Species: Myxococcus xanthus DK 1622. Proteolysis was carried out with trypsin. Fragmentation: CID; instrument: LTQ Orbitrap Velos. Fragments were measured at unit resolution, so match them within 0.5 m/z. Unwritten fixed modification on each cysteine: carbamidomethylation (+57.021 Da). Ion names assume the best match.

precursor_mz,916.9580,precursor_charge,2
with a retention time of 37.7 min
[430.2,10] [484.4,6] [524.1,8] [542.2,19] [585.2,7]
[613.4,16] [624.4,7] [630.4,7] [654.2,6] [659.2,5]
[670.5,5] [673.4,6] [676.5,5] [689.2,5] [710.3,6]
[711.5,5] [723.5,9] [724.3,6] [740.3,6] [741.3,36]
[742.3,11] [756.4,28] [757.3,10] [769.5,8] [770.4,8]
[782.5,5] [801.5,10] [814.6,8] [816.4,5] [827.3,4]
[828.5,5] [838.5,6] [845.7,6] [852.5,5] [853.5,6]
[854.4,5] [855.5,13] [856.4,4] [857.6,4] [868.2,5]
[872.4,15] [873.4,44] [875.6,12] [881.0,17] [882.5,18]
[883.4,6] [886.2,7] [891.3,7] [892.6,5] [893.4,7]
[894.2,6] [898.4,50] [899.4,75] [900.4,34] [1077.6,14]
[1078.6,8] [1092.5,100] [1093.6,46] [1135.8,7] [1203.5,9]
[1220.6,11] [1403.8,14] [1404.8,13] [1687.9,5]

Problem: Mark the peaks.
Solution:
| m/z | ion |
|---|---|
| 430.2 | y(4) |
| 659.2 | y(6) |
| 756.4 | y(7) |
| 827.3 | y(8) |
| 1092.5 | y(11) |
| 1220.6 | y(12) |
| 542.2 | b(7) |
| 613.4 | b(8) |
| 741.3 | b(9) |
| 838.5 | b(10) |
| 1077.6 | b(13) |
| 1403.8 | b(16) |
| 801.5 | y(17)-H2O(2+) |
| 872.4 | y(19)-H2O(2+) |
| 524.1 | b(7)-H2O |
| 723.5 | b(9)-H2O |
| 892.6 | b(11)-NH3 |
| 742.3 | b(9) iso1 |
| 757.3 | y(7) iso1 |
| 1078.6 | b(13) iso1 |
| 1093.6 | y(11) iso1 |
| 1404.8 | b(16) iso1 |

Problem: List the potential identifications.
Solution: AAAGEAAAQPAPAPTQPDAK
Reliability: 0.99

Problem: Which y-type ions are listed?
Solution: y4, y6, y7, y8, y11 and y12.

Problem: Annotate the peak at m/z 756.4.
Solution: m/z: 756.4 | Ion: y(7) | Description: the last 7 residues (PTQPDAK), charge 1+